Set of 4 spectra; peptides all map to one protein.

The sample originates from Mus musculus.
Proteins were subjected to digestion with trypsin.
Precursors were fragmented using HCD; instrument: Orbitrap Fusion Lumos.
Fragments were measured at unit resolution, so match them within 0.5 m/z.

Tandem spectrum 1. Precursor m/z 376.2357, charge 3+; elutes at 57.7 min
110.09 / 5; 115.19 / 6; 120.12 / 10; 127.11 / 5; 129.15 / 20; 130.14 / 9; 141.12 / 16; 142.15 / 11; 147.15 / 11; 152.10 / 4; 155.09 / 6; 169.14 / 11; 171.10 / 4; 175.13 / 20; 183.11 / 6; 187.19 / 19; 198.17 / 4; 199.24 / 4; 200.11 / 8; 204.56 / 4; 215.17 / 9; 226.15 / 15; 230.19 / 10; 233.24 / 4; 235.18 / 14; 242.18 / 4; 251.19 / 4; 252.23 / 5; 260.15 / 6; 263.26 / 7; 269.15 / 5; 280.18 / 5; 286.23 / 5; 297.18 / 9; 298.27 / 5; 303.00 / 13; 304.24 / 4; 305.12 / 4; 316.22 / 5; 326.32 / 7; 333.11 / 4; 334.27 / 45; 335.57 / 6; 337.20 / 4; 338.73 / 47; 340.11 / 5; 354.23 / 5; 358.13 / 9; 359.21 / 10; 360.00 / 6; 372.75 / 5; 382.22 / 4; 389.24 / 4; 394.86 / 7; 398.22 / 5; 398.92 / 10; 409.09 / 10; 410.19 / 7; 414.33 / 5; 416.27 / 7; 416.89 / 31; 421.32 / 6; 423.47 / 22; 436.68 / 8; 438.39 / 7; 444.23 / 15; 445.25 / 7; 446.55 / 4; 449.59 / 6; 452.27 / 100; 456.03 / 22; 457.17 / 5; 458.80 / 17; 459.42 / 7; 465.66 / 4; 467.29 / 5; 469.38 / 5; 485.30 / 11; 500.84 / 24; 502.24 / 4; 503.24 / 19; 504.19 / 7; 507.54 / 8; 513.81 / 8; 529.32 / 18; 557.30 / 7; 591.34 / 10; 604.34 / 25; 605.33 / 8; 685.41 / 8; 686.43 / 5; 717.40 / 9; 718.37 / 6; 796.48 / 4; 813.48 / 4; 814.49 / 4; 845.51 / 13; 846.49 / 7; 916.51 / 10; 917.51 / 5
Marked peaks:
mz,ion
175.13,y1 +R
416.27,y3 +IK
503.24,y4 +S
604.34,y5 +T
717.40,y6 +L
359.21,y6^2
845.51,y8 +GA
423.47,y8^2
916.51,y9 +A
458.80,y9^2
338.73,y10^3 +P
485.30,y4-H2O
183.11,a2
303.00,y2 or y5^2
504.19,y4 isotope
605.33,y5 isotope
846.49,y8 isotope
917.51,y9 isotope
Top hit: LPAGALTSIKR, probability 99%

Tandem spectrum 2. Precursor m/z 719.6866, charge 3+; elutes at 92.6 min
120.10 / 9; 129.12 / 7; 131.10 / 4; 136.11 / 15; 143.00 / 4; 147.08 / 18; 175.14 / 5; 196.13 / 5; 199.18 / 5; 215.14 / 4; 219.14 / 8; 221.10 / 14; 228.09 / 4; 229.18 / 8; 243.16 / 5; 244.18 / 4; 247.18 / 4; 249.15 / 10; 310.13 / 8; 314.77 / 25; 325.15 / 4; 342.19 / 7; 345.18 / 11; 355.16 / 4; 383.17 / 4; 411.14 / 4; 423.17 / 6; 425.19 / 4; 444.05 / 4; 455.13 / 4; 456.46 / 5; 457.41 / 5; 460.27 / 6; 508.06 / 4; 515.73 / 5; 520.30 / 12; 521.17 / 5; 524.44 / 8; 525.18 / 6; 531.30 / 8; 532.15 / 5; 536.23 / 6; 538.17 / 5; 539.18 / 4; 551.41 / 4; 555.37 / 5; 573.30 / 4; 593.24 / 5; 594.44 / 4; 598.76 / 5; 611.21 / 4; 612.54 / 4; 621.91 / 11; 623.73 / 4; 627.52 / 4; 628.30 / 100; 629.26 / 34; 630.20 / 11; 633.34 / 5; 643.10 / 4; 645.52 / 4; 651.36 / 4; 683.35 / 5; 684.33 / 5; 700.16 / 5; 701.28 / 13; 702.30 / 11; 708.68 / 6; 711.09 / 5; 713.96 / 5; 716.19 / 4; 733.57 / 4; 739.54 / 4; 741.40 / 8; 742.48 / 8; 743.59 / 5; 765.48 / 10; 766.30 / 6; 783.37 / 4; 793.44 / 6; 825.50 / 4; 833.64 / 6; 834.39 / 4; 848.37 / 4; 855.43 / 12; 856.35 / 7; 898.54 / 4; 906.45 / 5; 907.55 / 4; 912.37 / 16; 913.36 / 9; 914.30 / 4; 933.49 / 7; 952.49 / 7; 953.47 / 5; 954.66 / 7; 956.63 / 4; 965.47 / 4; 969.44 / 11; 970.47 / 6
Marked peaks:
mz,ion
175.14,y1 +R
345.18,y3 +VA
460.27,y4 +D
531.30,y5 +A
628.30,y6 +P
314.77,y6^2
741.40,y7 +L
855.43,y8 +N
969.44,y9 +N
310.13,b3 +DGH
423.17,b4 +L
536.23,b5 +L
683.35,b6 +M[Oxidation]
912.37,b9 +DGG
765.48,b14^2
229.18,y2-NH3
136.11,imm(Y)
629.26,y6 isotope
856.35,y8 isotope
913.36,b9 isotope
970.47,y9 isotope
Top hit: DGHLLM[Oxidation]DGGYINNLPADVAR, probability 99%

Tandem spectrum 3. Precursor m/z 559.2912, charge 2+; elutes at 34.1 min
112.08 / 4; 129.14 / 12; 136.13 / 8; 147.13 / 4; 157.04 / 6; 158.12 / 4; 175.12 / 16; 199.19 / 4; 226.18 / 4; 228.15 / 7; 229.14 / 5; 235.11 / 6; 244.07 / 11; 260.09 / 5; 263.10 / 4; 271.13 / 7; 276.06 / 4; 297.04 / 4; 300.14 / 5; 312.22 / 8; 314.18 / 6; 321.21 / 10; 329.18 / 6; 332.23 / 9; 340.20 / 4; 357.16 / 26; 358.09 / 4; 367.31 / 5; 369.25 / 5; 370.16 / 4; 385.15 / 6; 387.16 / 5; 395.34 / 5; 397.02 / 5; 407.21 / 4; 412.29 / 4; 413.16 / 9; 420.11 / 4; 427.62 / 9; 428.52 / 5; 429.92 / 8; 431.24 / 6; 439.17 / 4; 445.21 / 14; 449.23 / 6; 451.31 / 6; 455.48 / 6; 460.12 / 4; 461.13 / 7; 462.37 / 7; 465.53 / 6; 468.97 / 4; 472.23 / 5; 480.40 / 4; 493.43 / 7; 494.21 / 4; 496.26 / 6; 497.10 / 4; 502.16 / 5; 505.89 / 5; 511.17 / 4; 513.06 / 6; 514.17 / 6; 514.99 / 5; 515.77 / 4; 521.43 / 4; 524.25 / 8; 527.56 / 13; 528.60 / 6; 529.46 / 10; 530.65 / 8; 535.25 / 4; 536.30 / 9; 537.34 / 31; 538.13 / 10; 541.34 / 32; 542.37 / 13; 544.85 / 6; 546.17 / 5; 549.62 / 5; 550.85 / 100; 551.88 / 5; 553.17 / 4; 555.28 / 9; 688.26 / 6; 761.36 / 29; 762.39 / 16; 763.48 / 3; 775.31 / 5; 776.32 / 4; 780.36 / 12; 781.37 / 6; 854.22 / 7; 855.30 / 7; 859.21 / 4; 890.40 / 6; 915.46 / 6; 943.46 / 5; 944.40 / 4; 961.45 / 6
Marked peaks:
mz,ion
175.12,y1 +R
761.36,y6
890.40,y7 +E
961.45,y8 +A
228.15,b2 +RA
357.16,b3 +E
555.28,b5 +PT
780.36,b7 +PQ
321.21,y2-NH3
449.23,y3-NH3
340.20,b3-NH3
537.34,b5-H2O
129.14,a1
329.18,a3
136.13,imm(Y)
358.09,b3 isotope
781.37,b7 isotope
Top hit: RAEPTPQYR, probability 99%

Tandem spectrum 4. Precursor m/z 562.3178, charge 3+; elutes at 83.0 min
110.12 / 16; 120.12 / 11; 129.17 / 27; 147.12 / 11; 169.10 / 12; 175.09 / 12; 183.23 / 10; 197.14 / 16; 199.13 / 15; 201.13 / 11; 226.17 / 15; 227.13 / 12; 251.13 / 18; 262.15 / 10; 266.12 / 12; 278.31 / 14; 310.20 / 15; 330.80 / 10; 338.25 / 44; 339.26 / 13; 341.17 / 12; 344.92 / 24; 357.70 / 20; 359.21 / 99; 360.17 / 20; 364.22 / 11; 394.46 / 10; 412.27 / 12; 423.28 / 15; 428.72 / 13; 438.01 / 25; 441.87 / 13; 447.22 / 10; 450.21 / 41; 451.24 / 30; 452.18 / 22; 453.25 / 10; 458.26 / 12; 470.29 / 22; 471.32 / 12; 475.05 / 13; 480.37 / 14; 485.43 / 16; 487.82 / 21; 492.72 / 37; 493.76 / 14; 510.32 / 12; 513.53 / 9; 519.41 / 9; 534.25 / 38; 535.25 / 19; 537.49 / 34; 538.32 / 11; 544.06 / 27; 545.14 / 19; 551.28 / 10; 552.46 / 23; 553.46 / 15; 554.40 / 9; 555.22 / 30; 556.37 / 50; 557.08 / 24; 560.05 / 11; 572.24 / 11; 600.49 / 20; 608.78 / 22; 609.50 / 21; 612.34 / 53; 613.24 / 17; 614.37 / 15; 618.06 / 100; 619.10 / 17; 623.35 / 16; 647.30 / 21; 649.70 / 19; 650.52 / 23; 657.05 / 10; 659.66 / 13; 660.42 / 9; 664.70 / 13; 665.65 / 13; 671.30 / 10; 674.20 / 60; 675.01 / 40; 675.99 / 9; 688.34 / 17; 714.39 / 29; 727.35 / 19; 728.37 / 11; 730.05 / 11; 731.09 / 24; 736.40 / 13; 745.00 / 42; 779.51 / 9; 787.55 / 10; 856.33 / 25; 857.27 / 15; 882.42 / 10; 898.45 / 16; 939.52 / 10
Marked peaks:
mz,ion
175.09,y1 +R
262.15,y2 +S
359.21,y3 +P
458.26,y4 +V
555.22,y5 +P
612.34,y6 +G
727.35,y7 +D
364.22,y7^2
856.33,y8 +E
428.72,y8^2
492.72,y9^2 +K
618.06,y11^2 +LH
674.20,y12^2 +L
450.21,y12^3
731.09,y13^2 +I
787.55,y14^2 +L
338.25,b3 +[Gln->pyro-Glu]-QLI
537.49,b9^2
197.14,a2
310.20,a3
556.37,p-H2O^3
110.12,imm(H)
360.17,y3 isotope
613.24,y6 isotope
728.37,y7 isotope
857.27,y8 isotope
Top hit: [Gln->pyro-Glu]-QLILLHKEDGPVPSR, probability 99%

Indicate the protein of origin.
Patatin-like phospholipase domain-containing protein 7 (Pnpla7, A2AJ88).

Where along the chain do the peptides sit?
RAEPTPQYR (66-74), LPAGALTSIKR (692-702), QLILLHKEDGPVPSR (872-886), DGHLLMDGGYINNLPADVAR (1097-1116).

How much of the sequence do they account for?
The covered part amounts to 55 of 1352 residues (4%).